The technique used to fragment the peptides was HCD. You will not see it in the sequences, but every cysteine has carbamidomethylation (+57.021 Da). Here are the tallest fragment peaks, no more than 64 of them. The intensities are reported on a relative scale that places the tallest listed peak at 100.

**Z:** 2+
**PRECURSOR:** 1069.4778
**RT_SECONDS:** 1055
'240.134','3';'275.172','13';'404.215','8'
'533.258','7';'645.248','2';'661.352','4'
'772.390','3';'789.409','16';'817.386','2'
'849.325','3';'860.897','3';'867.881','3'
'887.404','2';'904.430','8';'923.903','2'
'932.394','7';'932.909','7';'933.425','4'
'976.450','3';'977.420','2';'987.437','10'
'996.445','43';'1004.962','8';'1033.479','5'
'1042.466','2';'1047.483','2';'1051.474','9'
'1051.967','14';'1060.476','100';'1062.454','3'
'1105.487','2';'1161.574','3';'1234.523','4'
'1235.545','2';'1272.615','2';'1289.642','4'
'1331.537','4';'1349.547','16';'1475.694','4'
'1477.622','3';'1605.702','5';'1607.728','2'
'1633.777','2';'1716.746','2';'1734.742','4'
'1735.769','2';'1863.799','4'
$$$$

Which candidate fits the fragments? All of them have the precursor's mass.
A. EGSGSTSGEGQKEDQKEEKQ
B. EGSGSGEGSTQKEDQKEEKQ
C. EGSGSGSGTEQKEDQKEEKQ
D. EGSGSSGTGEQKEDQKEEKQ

The peptide is EGSGSSGTGEQKEDQKEEKQ (D).

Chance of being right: 99%
Fragment ions:
ion	m/z
y2	275.172
y3	404.215
y4	533.258
b8-H2O	645.248
y5	661.352
y6-NH3	772.390
y6	789.409
y14^2+	817.386
b10	849.325
y15^2+	860.897
b17^2+	867.881
y7-NH3	887.404
y7	904.430
b18^2+	932.394
y18^2+	976.450
b19-H2O^2+	987.437
b19^2+	996.445
y19^2+	1004.962
y8	1033.479
parent-H2O^2+	1060.476
b12	1105.487
y9	1161.574
b13	1234.523
y10-NH3	1272.615
y10	1289.642
b14-H2O	1331.537
b14	1349.547
y12	1475.694
b15	1477.622
b16	1605.702
y14	1633.777
b17-H2O	1716.746
b17	1734.742
b18	1863.799